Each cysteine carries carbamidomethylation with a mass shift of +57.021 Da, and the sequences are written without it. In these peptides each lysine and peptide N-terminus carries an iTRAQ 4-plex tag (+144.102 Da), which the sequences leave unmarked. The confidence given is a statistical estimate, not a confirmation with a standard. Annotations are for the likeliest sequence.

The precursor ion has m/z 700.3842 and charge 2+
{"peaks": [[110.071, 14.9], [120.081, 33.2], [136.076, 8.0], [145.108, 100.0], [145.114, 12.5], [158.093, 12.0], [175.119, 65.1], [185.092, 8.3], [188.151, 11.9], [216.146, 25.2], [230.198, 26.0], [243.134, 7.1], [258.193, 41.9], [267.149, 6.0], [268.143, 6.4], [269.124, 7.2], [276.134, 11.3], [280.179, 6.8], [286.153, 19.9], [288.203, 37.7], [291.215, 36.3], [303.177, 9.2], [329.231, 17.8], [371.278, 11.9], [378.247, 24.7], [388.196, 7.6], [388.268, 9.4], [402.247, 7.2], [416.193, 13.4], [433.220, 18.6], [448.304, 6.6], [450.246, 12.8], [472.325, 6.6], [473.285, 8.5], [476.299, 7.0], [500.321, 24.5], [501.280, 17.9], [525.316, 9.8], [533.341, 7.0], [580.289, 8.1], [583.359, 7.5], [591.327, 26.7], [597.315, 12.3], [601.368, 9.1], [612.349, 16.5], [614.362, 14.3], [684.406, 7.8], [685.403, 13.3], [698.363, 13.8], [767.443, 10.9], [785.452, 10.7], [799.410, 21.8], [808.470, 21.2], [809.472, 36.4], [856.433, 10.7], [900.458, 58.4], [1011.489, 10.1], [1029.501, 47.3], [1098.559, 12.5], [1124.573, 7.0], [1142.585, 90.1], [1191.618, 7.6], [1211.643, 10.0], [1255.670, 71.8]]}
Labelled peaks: 175.119 (y1) | 303.177 (y2) | 450.246 (y3) | 597.315 (y4) | 698.363 (y5) | 799.410 (y6) | 900.458 (y7) | 1029.501 (y8) | 1142.585 (y9) | 258.193 (b1) | 371.278 (b2) | 500.321 (b3) | 601.368 (b4) | 158.093 (y1-NH3) | 286.153 (y2-NH3) | 433.220 (y3-NH3) | 580.289 (y4-NH3) | 1011.489 (y8-H2O) | 1124.573 (y9-H2O) | 583.359 (b4-H2O) | 684.406 (b5-H2O) | 785.452 (b6-H2O) | 230.198 (a1) | 472.325 (a3) | 243.134 (LE internal) | 276.134 (FQ internal) | 120.081 (Imm-F) | 145.108 (whole tag)
What it could be: {"ILETTTFFQR": 0.90}
Mods: only the fixed ones | Formula: C62[13C]3H102N15[15N]O18 | Theoretical neutral mass: 1398.7629 Da | Intensity explained: 55% | Bonds covered: 9 of 9 | Species: Mus musculus | Order not fixed by the main ion series: none

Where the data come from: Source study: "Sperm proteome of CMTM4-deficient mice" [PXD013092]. The sample was obtained from Mus musculus. Recorded for this sample: material: sperm; itraq mix: Cmtm4 knockout and wild type. Proteolysis was carried out with trypsin. Mass spectrometer used: Q Exactive.